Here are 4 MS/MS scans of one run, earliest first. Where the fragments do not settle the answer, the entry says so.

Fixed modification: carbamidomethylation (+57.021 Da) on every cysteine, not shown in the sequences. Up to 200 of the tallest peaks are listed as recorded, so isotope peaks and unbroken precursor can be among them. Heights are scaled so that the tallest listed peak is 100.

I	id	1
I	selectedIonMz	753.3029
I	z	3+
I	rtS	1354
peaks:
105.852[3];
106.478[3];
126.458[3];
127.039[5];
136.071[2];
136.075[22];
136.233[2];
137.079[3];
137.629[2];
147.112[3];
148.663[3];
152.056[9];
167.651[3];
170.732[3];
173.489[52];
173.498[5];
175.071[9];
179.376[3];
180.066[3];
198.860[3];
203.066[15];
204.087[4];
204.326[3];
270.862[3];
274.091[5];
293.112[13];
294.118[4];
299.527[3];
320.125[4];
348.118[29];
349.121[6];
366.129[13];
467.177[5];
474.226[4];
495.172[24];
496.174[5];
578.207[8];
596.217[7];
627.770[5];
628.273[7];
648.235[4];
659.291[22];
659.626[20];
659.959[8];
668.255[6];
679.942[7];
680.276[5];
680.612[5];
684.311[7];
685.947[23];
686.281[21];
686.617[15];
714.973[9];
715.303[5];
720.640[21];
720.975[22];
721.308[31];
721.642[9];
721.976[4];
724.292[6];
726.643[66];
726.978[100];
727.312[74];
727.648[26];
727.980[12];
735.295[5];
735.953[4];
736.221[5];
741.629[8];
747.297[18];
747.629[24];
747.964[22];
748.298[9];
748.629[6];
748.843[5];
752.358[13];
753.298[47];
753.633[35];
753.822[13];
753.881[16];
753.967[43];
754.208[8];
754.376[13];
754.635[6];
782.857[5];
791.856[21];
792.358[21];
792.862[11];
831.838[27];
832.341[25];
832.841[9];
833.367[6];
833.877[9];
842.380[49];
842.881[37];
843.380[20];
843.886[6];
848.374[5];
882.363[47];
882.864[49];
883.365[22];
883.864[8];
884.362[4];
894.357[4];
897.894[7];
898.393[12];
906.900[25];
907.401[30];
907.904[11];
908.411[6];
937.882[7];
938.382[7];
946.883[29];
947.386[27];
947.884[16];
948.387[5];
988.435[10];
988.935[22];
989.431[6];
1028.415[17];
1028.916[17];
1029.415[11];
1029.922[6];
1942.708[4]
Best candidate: DSYETSQLDDQSAETHS[Phospho]HK - unlikely, 35%; DSYETS[Phospho]QLDDQSAETHSHK - unlikely, 25%; DSYETSQLDDQS[Phospho]AETHSHK - unlikely, 10%; DSYETSQLDDQSAET[Phospho]HSHK - unlikely, 5%; other - unlikely, 25%
Protein: Osteopontin (SPP1, P10451); Taxon: Homo sapiens
Assigned peaks (top candidate):
  147.112 y_1+
  724.292 y_12++
  831.838 y_14++
  882.363 y_15++
  946.883 y_16++
  1028.415 y_17++
  685.947 y_17+++
  203.066 b_2+
  366.129 b_3+
  495.172 b_4+
  596.217 b_5+
  782.857 y_14-H3PO4++
  833.367 y_15-H3PO4++
  897.894 y_16-H3PO4++
  937.882 y_16-H2O++
  348.118 b_3-H2O+
  578.207 b_5-H2O+
  175.071 a_2+
  467.177 a_4+
  720.640 precursor-H3PO4+++
  747.297 precursor-H2O+++
  753.298 precursor+++
  136.075 Y immonium
  137.079 Y immonium isotope
  349.121 b_3-H2O+ isotope
  496.174 b_4+ isotope
  686.281 y_17+++ isotope
  686.617 y_17+++ 2nd isotope
  720.975 precursor-H3PO4+++ isotope
  721.308 precursor-H3PO4+++ 2nd isotope
  721.642 precursor-H3PO4+++ 3rd isotope
  747.629 precursor-H2O+++ isotope
  747.964 precursor-H2O+++ 2nd isotope
  748.298 precursor-H2O+++ 3rd isotope
  753.633 precursor+++ isotope
  753.967 precursor+++ 2nd isotope
  832.341 y_14++ isotope
  832.841 y_14++ 2nd isotope
  882.864 y_15++ isotope
  883.365 y_15++ 2nd isotope
  883.864 y_15++ 3rd isotope
  898.393 y_16-H3PO4++ isotope
  938.382 y_16-H2O++ isotope
  947.386 y_16++ isotope
  947.884 y_16++ 2nd isotope
  948.387 y_16++ 3rd isotope
  1028.916 y_17++ isotope
  1029.415 y_17++ 2nd isotope
  1029.922 y_17++ 3rd isotope

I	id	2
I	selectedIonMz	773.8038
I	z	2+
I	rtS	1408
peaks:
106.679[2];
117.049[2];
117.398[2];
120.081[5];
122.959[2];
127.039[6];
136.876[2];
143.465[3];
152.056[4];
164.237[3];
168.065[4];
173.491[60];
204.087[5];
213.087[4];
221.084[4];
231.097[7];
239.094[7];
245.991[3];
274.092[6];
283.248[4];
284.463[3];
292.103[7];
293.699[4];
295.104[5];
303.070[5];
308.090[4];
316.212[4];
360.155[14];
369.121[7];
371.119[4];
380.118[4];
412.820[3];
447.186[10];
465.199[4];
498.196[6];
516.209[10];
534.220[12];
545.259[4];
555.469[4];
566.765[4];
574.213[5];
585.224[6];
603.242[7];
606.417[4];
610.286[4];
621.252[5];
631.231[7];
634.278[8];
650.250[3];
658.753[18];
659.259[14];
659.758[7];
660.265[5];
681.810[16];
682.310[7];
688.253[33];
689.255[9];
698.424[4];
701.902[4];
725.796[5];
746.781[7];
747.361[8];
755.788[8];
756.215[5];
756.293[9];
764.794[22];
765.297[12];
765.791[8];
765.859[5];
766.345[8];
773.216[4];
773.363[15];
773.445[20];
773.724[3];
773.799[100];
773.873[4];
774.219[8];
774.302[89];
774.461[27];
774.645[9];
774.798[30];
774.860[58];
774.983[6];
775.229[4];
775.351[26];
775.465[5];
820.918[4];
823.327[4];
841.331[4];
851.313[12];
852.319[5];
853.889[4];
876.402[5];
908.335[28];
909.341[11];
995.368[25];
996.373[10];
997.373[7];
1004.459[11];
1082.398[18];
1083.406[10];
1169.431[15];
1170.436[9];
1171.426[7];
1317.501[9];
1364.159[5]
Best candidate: ETFSSSGYGGSDHTD - confident, 99%
Molecular formula: C63H87N17O29; Mass error: +4.8 ppm; Explained intensity: 51%; Backbone bonds with an ion: 9 of 14; Residues the ladder does not order: E1-T2, S11-D15
Assigned peaks:
  574.213 y_5+
  631.231 y_6+
  688.253 y_7+
  851.313 y_8+
  908.335 y_9+
  995.368 y_10+
  1082.398 y_11+
  1169.431 y_12+
  585.224 y_12++
  658.753 y_13++
  231.097 b_2+
  465.199 b_4+
  213.087 b_2-H2O+
  360.155 b_3-H2O+
  447.186 b_4-H2O+
  534.220 b_5-H2O+
  621.252 b_6-H2O+
  841.331 b_8-H2O+
  764.794 precursor-H2O++
  773.799 precursor++
  120.081 F immonium
  659.259 y_13++ isotope
  659.758 y_13++ 2nd isotope
  660.265 y_13++ 3rd isotope
  689.255 y_7+ isotope
  765.297 precursor-H2O++ isotope
  774.302 precursor++ isotope
  774.798 precursor++ 2nd isotope
  852.319 y_8+ isotope
  909.341 y_9+ isotope
  996.373 y_10+ isotope
  997.373 y_10+ 2nd isotope
  1083.406 y_11+ isotope
  1170.436 y_12+ isotope

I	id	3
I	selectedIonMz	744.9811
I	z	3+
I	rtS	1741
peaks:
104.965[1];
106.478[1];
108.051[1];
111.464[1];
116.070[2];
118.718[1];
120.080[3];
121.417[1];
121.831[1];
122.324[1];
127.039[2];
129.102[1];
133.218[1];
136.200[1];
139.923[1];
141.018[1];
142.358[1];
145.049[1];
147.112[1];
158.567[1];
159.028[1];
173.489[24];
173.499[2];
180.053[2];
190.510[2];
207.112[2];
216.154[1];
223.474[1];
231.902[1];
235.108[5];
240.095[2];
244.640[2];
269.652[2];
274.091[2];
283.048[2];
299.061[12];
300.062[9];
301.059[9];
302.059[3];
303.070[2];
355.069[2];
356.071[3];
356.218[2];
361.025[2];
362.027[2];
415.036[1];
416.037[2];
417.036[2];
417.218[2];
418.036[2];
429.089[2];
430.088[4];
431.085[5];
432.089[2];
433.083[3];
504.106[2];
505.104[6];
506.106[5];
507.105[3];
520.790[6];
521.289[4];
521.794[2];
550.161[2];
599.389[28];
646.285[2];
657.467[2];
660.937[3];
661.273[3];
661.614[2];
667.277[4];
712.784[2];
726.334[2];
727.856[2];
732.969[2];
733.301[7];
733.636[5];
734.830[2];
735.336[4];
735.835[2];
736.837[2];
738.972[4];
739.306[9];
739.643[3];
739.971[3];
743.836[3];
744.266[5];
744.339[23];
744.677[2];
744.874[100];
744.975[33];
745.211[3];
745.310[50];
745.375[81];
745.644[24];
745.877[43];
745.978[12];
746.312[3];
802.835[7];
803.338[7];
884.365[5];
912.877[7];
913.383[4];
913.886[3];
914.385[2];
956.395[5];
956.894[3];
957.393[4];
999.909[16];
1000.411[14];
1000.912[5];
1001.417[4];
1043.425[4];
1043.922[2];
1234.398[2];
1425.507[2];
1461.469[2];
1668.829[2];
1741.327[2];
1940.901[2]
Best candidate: FSSSGYGGSDHTDFAANDGGQR - probable, 90%
Molecular formula: C92H129N29O37; Mass error: +4.9 ppm; Explained intensity: 32%; Backbone bonds with an ion: 8 of 21; Residues the ladder does not order: G7-A16, N17-D18, G19-R22
Assigned peaks:
  417.218 y_4+
  646.285 y_6+
  802.835 y_16++
  884.365 y_17++
  912.877 y_18++
  956.395 y_19++
  999.909 y_20++
  1043.425 y_21++
  235.108 b_2+
  207.112 a_2+
  738.972 precursor-H2O+++
  739.306 precursor-NH3+++
  744.975 precursor+++
  120.080 F immonium
  739.643 precursor-NH3+++ isotope
  739.971 precursor-NH3+++ 2nd isotope
  745.310 precursor+++ isotope
  745.644 precursor+++ 2nd isotope
  745.978 precursor+++ 3rd isotope
  803.338 y_16++ isotope
  913.383 y_18++ isotope
  913.886 y_18++ 2nd isotope
  914.385 y_18++ 3rd isotope
  956.894 y_19++ isotope
  957.393 y_19++ 2nd isotope
  1000.411 y_20++ isotope
  1000.912 y_20++ 2nd isotope
  1001.417 y_20++ 3rd isotope
  1043.922 y_21++ isotope

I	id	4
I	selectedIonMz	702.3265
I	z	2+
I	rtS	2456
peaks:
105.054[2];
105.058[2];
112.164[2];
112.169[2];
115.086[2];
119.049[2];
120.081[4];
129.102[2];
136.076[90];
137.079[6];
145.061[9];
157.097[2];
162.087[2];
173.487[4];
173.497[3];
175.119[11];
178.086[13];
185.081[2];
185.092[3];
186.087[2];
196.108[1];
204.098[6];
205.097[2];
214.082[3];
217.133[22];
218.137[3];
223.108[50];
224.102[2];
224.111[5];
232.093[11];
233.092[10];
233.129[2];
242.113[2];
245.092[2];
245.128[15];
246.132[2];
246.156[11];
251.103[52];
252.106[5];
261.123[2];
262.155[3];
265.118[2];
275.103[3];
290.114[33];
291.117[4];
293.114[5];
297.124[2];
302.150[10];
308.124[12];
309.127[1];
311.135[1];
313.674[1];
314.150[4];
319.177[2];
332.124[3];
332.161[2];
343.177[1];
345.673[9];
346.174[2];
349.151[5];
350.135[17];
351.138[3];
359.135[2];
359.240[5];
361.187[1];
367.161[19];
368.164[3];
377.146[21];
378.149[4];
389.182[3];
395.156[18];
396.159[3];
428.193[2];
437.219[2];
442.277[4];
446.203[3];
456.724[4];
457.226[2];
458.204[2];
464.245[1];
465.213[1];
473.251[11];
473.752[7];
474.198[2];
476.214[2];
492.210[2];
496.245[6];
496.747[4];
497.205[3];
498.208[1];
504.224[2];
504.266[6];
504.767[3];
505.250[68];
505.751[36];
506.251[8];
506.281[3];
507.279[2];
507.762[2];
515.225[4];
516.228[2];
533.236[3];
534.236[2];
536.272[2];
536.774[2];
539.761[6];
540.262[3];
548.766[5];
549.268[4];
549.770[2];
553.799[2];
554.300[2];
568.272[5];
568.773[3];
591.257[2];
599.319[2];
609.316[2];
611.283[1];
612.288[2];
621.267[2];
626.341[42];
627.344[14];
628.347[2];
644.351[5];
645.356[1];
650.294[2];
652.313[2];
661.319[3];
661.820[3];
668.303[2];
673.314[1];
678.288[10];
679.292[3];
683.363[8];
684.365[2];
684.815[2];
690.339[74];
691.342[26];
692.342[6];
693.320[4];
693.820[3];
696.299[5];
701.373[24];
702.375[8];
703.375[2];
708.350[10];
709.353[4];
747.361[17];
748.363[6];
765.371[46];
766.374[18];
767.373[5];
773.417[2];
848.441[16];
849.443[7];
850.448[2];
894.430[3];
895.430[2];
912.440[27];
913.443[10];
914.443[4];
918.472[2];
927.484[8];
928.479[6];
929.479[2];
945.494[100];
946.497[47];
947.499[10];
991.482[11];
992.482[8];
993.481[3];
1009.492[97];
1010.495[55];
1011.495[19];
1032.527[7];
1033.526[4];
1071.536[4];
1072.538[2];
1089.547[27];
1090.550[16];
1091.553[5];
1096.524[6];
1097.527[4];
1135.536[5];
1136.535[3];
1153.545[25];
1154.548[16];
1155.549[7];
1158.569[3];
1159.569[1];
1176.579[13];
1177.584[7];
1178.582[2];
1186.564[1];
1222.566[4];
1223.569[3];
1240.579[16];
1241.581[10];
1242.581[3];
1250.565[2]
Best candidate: YSGSPFGW[Oxidation]M[Oxidation]IAR - probable, 90%
Molecular formula: C64H90N16O18S; Mass error: +3.2 ppm; Explained intensity: 75%; Backbone bonds with an ion: 11 of 11; Residues the ladder does not order: none
Assigned peaks:
  175.119 y_1+
  246.156 y_2+
  359.240 y_3+
  506.281 y_4+
  708.350 y_5+
  765.371 y_6+
  912.440 y_7+
  456.724 y_7++
  1009.492 y_8+
  505.250 y_8++
  1096.524 y_9+
  548.766 y_9++
  1153.545 y_10+
  1240.579 y_11+
  251.103 b_2+
  308.124 b_3+
  395.156 b_4+
  492.210 b_5+
  696.299 b_7+
  442.277 y_4-CH4SO+
  644.351 y_5-CH4SO+
  701.373 y_6-CH4SO+
  848.441 y_7-CH4SO+
  945.494 y_8-CH4SO+
  473.251 y_8-CH4SO++
  1032.527 y_9-CH4SO+
  539.761 y_9-H2O++
  1089.547 y_10-CH4SO+
  1135.536 y_10-H2O+
  568.272 y_10-H2O++
  1176.579 y_11-CH4SO+
  1222.566 y_11-H2O+
  233.092 b_2-H2O+
  290.114 b_3-H2O+
  377.146 b_4-H2O+
  474.198 b_5-H2O+
  621.267 b_6-H2O+
  678.288 b_7-H2O+
  223.108 a_2+
  367.161 a_4+
  668.303 a_7+
  693.320 precursor-H2O++
  145.061 int. SG
  157.097 int. SP-CO
  185.092 int. SP
  205.097 int. FG
  214.082 int. SGS-H2O
  217.133 int. PF-CO
  224.102 int. GSP-H2O
  232.093 int. SGS
  242.113 int. GSP
  245.128 int. PF
  302.150 int. PFG
  314.150 int. SPF-H2O
  332.161 int. SPF
  389.182 int. GSPF
  504.224 int. PFGW[Oxidation]
  534.236 int. W[Oxidation]M[Oxidation]IA
  120.081 F immonium
  136.076 Y immonium
  137.079 Y immonium isotope
  218.137 int. PF-CO isotope
  224.111 a_2+ isotope
  246.132 int. PF isotope
  252.106 b_2+ isotope
  291.117 b_3-H2O+ isotope
  309.127 b_3+ isotope
  368.164 a_4+ isotope
  378.149 b_4-H2O+ isotope
  396.159 b_4+ isotope
  457.226 y_7++ isotope
  473.752 y_8-CH4SO++ isotope
  505.751 y_8++ isotope
  506.251 y_8++ 2nd isotope
  540.262 y_9-H2O++ isotope
  549.268 y_9++ isotope
  549.770 y_9++ 2nd isotope
  568.773 y_10-H2O++ isotope
  645.356 y_5-CH4SO+ isotope
  679.292 b_7-H2O+ isotope
  693.820 precursor-H2O++ isotope
  702.375 y_6-CH4SO+ isotope
  703.375 y_6-CH4SO+ 2nd isotope
  709.353 y_5+ isotope
  766.374 y_6+ isotope
  767.373 y_6+ 2nd isotope
  849.443 y_7-CH4SO+ isotope
  850.448 y_7-CH4SO+ 2nd isotope
  913.443 y_7+ isotope
  914.443 y_7+ 2nd isotope
  946.497 y_8-CH4SO+ isotope
  947.499 y_8-CH4SO+ 2nd isotope
  1010.495 y_8+ isotope
  1011.495 y_8+ 2nd isotope
  1033.526 y_9-CH4SO+ isotope
  1090.550 y_10-CH4SO+ isotope
  1091.553 y_10-CH4SO+ 2nd isotope
  1097.527 y_9+ isotope
  1136.535 y_10-H2O+ isotope
  1154.548 y_10+ isotope
  1155.549 y_10+ 2nd isotope
  1177.584 y_11-CH4SO+ isotope
  1178.582 y_11-CH4SO+ 2nd isotope
  1223.569 y_11-H2O+ isotope
  1241.581 y_11+ isotope
  1242.581 y_11+ 2nd isotope

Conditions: The proteins underwent trypsin digestion. Tandem mass spectra were obtained on Orbitrap Fusion by means of HCD fragmentation.